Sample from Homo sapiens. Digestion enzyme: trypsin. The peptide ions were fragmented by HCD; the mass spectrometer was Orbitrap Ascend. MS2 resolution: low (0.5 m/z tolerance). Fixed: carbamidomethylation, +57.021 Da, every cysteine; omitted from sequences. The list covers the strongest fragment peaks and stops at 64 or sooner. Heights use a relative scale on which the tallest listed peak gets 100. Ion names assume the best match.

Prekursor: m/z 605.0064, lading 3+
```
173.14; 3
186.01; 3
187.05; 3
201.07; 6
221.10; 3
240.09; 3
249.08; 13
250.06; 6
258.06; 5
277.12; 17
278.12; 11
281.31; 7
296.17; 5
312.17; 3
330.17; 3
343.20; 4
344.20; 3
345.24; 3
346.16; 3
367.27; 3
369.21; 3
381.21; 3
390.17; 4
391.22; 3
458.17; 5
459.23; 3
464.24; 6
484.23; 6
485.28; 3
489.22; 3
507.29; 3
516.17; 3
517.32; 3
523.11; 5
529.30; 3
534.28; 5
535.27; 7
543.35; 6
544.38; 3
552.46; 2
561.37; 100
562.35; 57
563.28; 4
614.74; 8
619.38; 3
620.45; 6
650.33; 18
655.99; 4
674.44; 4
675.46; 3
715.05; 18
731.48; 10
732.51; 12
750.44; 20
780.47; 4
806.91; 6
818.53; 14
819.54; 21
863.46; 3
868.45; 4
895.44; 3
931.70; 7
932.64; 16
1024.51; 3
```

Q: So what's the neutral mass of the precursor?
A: (m/z − 1.00728) × 3 = 1811.997 Da.

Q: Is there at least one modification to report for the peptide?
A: Yes, as follows: a heavy SILAC label on R12 and a heavy SILAC label on R17.

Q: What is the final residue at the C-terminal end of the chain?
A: R = arginine.

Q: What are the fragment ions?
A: y6 (731.48); y11++ (614.74); y12++ (650.33); y13++ (715.05); y14++ (750.44); b2 (201.07); b3-H2O (296.17); a2 (173.14)

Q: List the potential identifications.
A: EALAEAALESPR(+10)PALVR(+10) (prob. 0.99)

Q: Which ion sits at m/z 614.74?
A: m/z 614.74 is assigned as y11++, that is, the last 11 residues (ALESPRPALVR), charge 2+.